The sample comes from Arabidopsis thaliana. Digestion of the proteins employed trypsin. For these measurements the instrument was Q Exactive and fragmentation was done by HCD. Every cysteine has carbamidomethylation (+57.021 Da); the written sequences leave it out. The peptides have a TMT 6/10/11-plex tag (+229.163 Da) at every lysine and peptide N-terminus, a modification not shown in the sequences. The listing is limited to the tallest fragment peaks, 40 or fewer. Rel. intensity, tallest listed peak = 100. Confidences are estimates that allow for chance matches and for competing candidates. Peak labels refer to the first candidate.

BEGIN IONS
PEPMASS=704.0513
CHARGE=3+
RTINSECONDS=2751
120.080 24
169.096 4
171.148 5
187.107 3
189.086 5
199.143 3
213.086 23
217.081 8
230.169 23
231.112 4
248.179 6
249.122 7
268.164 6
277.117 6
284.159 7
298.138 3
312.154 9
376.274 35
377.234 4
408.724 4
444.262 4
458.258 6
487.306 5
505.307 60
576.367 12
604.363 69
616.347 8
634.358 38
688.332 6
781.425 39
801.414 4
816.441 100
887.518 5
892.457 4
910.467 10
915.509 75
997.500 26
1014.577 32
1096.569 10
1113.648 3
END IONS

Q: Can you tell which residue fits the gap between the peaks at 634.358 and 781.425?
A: Delta = 147.067; match: phenylalanine (F) (residue mass 147.068).

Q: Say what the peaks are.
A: {"y(1) +K": 376.274, "y(3) +EE": 634.358, "y(4) +F": 781.425, "y(5) +E": 910.467, "y(6) +S": 997.500, "y(7) +V": 1096.569, "b(1) +F": 377.234, "b(3) +QV": 604.363, "b(5) +PD": 816.441, "b(6) +V": 915.509, "b(7) +V": 1014.577, "b(8) +V": 1113.648, "y(2)-H2O": 487.306, "y(3)-H2O": 616.347, "y(5)-H2O": 892.457, "a(3)": 576.367, "a(6)": 887.518, "int(VS-H2O)": 169.096, "int(VV-CO)": 171.148, "int(VS)": 187.107, "int(SE-CO)": 189.086, "int(VV)": 199.143, "int(PD)": 213.086, "int(SE)": 217.081, "int(EF-CO)": 249.122, "int(EF)": 277.117, "int(VPD)": 312.154, "imm. F": 120.080, "tag ion": 230.169}

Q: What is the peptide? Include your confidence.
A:
1. FQVPDVVVSEFEEK (99%)

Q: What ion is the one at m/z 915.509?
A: The peak at m/z 915.509 comes from b(6), that is, the first 6 residues (FQVPDV), charge 1+.

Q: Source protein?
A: Probable glucan 1,3-alpha-glucosidase (PSL5, Q9FN05), residues 109 to 122; number of other genes with the same peptide: 3.

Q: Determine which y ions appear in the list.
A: y1, y3, y4, y5, y6 and y7.